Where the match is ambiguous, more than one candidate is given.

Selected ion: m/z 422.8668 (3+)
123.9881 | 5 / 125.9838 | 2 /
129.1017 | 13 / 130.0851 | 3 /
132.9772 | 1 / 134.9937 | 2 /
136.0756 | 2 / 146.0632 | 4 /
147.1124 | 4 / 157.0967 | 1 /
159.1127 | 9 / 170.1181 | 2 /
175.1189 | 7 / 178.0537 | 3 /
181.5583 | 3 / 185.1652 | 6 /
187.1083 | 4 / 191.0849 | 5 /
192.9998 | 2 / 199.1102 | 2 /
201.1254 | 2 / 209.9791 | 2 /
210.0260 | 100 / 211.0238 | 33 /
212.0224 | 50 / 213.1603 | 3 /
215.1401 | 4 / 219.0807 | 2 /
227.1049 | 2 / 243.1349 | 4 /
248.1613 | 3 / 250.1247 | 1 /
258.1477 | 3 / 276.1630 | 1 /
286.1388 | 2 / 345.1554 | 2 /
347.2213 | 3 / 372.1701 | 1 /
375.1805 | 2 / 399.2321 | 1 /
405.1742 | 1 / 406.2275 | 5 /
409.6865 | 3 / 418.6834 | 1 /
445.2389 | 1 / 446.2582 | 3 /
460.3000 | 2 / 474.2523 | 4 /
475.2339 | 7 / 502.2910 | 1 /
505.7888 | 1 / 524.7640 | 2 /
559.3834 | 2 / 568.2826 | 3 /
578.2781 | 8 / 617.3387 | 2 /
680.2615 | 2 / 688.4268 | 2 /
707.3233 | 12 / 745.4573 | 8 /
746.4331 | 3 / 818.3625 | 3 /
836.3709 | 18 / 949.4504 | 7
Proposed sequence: MSVIEEGDCKR
Match probability: 0.99
Could also be: none
Mods: none; Molecular formula: C50H87N15O19S2; Calculated mass: 1265.5744 Da; Error: +3.3 ppm; Measured neutral mass: 1265.579 Da; Order not fixed by the main ion series: G7-D8, C9-K10
Ions assigned: 175.12 y1, 406.23 y3, 578.28 y5, 707.32 y6, 836.37 y7, 418.68 y7^2+, 949.45 y8, 475.23 y8^2+, 524.76 y9^2+, 568.28 y10^2+, 219.08 b2, 345.16 y6-18^2+, 818.36 y7-18, 409.69 y7-18^2+, 191.08 a2

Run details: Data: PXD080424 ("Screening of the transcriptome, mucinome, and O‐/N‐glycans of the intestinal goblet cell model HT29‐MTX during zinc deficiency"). This one is from Homo sapiens. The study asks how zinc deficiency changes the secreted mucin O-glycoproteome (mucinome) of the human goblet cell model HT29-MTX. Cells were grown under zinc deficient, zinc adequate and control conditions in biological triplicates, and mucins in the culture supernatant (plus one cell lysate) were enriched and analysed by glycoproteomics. The peptides result from digestion with trypsin. Note that the data were acquired on Orbitrap Eclipse with HCD fragmentation.